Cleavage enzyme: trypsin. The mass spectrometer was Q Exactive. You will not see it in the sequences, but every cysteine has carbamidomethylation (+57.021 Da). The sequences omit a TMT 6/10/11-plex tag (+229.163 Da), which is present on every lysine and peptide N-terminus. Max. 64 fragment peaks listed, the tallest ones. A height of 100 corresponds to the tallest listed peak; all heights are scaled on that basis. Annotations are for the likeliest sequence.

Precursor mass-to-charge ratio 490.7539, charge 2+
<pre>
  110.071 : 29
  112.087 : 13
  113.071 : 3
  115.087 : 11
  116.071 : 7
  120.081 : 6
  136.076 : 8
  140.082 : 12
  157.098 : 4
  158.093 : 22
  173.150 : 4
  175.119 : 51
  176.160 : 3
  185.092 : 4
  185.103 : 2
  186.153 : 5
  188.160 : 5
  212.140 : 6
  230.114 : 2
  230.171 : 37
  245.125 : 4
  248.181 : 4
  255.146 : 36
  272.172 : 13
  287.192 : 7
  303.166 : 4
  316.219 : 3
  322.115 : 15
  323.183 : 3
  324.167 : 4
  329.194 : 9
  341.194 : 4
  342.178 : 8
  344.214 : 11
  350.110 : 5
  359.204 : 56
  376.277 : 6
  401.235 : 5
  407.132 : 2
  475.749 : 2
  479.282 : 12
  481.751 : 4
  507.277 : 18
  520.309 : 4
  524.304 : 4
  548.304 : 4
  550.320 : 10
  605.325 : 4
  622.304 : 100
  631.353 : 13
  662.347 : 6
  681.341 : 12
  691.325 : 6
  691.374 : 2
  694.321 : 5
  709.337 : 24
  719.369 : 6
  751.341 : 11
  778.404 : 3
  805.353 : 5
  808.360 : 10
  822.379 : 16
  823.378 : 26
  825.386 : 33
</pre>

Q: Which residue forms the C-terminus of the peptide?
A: Arginine (R).

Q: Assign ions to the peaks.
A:
175.119,y1+ +R
272.172,y2+ +P
359.204,y3+ +S
694.321,y6+ +GYD
287.192,b1+ +G
344.214,b2+ +G
507.277,b3+ +Y
622.304,b4+ +D
709.337,b5+ +S
158.093,y1-NH3+
255.146,y2-NH3+
341.194,y3-H2O+
342.178,y3-NH3+
691.325,b5-H2O+
316.219,a2+
479.282,a3+
681.341,a5+
481.751,precursor-H2O++
157.098,int. SP-CO
185.092,int. SP
112.087,imm. R-NH3
136.076,imm. Y
230.171,whole tag

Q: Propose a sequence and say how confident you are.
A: GGYDSPR
Confidence: near certain
Other possibilities: none

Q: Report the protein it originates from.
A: Serine/arginine (SR)-type shuttling mRNA binding protein NPL3 (NPL3, Q01560), residues 345 to 351.

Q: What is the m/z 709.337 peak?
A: m/z 709.337 is assigned as b5+, that is, the first 5 residues (GGYDS), charge 1+.

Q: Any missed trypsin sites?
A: There are none.

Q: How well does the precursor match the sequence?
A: From the calculated m/z, 490.7536, an error of +0.7 ppm follows.